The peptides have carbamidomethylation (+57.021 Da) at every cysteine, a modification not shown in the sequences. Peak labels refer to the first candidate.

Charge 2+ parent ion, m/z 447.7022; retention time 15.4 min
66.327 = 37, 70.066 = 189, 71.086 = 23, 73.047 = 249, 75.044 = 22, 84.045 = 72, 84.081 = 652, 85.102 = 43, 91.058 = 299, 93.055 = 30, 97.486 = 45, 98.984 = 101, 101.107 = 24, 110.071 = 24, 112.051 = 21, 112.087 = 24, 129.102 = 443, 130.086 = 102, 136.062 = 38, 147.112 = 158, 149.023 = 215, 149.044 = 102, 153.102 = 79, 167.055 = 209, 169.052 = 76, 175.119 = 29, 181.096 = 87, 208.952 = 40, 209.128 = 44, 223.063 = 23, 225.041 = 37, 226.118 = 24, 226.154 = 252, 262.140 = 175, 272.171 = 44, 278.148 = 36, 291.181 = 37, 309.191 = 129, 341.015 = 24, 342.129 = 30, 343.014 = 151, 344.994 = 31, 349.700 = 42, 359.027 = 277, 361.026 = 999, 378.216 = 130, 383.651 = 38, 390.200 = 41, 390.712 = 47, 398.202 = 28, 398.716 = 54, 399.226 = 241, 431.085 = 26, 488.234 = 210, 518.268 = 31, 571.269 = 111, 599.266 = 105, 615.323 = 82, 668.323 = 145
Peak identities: y1 = 147.112, y2 = 262.140, y4 = 488.234, y6(2+) = 383.651, b2 = 226.154, y1-H2O = 129.102, y1-NH3 = 130.086, y5-H3PO4 = 571.269, y6-H3PO4 = 668.323, b2-NH3 = 209.128, b3-H3PO4 = 309.191, a1 = 101.107, precursor-H3PO4(2+) = 398.716, internal-PED = 342.129, immonium P = 70.066, immonium E-H2O = 84.045, immonium K-NH3 = 84.081
Peptide call: KPT(ph)PEDK [confident]
Modified residues: phosphorylation on T3; Elemental formula: C35H60N9O16P; Calculated monoisotopic mass: 893.3896 Da; Error: +0.3 ppm; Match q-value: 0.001; Observed mass: 893.390 Da; Order not fixed by the main ion series: P4-E5

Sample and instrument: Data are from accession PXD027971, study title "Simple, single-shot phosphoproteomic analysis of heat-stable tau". Species listed for the study: Macaca mulatta and Rattus norvegicus. Conditions of this sample: material: dorsolateral prefrontal cortex; time: 7 years of age; age group: young; extract: heat-stable fraction, TiO2 phosphopeptide enrichment. Digestion enzyme: trypsin. The instrument was Q Exactive.